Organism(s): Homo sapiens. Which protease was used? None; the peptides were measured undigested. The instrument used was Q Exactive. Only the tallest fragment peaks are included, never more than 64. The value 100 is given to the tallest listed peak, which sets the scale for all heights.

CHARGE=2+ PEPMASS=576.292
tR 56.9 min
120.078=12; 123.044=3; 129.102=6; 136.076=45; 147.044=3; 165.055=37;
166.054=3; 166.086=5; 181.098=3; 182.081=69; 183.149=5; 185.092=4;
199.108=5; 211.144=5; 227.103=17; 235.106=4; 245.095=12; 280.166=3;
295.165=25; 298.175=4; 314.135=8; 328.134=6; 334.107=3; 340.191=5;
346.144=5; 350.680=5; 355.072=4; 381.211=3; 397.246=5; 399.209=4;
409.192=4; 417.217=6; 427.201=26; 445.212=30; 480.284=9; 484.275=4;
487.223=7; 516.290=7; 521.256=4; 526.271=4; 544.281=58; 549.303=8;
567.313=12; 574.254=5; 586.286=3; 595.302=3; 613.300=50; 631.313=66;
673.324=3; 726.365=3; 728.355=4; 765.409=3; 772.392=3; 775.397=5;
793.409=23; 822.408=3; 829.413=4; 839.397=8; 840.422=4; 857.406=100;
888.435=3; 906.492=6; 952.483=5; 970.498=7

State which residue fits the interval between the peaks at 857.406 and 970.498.
It works out to 113.092, which fits leucine or isoleucine (L/I) (residue mass 113.084).

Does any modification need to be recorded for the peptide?
Yes, the following: oxidation on M1.

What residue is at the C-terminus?
Tyrosine, Y.

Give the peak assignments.
182.081: y1+, 295.165: y2+, 521.256: y4+, 245.095: b2+, 346.144: b3+, 445.212: b4+, 544.281: b5+, 631.313: b6+, 857.406: b8+, 970.498: b9+, 181.098: b2-CH4SO+, 328.134: b3-H2O+, 381.211: b4-CH4SO+, 427.201: b4-H2O+, 480.284: b5-CH4SO+, 526.271: b5-H2O+, 567.313: b6-CH4SO+, 613.300: b6-H2O+, 793.409: b8-CH4SO+, 839.397: b8-H2O+, 906.492: b9-CH4SO+, 952.483: b9-H2O+, 417.217: a4+, 829.413: a8+, 185.092: internal-SP, 199.108: internal-PT, 227.103: internal-PE, 280.166: internal-PTV-H2O, 298.175: internal-PTV, 314.135: internal-SPE, 397.246: internal-PTVV, 484.275: internal-PTVVS, 136.076: immonium Y

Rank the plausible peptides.
M(ox)PTVVSPELY, confident

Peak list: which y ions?
y1, y2 and y4.

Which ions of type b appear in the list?
b2, b3, b4, b5, b6, b8 and b9.

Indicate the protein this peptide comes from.
1-phosphatidylinositol 3-phosphate 5-kinase (PIKFYVE, Q9Y2I7), residues 2063 to 2072.